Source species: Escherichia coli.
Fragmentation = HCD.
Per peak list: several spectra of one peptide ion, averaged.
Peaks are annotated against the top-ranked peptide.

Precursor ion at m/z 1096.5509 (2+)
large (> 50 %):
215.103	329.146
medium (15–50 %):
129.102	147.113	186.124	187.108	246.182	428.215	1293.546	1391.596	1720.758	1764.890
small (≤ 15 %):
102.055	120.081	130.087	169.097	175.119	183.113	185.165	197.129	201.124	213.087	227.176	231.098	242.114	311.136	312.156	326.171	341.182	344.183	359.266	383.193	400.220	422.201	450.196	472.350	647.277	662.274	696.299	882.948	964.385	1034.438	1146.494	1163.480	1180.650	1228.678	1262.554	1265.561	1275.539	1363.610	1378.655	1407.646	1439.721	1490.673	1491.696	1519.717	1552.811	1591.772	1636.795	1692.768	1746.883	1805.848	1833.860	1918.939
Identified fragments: 147.113 (y1 +K) | 246.182 (y2 +V) | 359.266 (y3 +L) | 472.350 (y4 +I) | 1439.721 (y13) | 1552.811 (y14 +I) | 1764.890 (y16 +PD) | 882.948 (y16(2+)) | 215.103 (b2 +DV) | 329.146 (b3 +N) | 428.215 (b4 +V) | 1034.438 (b10) | 1163.480 (b11 +E) | 1262.554 (b12 +V) | 1391.596 (b13 +E) | 1490.673 (b14 +V) | 1720.758 (b16 +TE) | 129.102 (y1-H2O) | 130.087 (y1-NH3) | 1746.883 (y16-H2O) | 311.136 (b3-H2O) | 187.108 (a2) | 400.220 (a4) | 1363.610 (a13) | 1692.768 (a16) | 183.113 (int(VT-H2O)) | 197.129 (int(VP)) | 201.124 (int(VT)) | 213.087 (int(PD)) | 227.176 (int(IL)) | 231.098 (int(TE)) | 312.156 (int(VPD)) | 326.171 (int(PDI)) | 344.183 (int(TEI)) | 383.193 (int(PDIG)) | 102.055 (imm E) | 1491.696 (b14 isotope)
Match: DVNVPDIGSDEVEVTEILVK with a sodium ion in place of a proton (+21.982 Da) (unlocalised) (99%)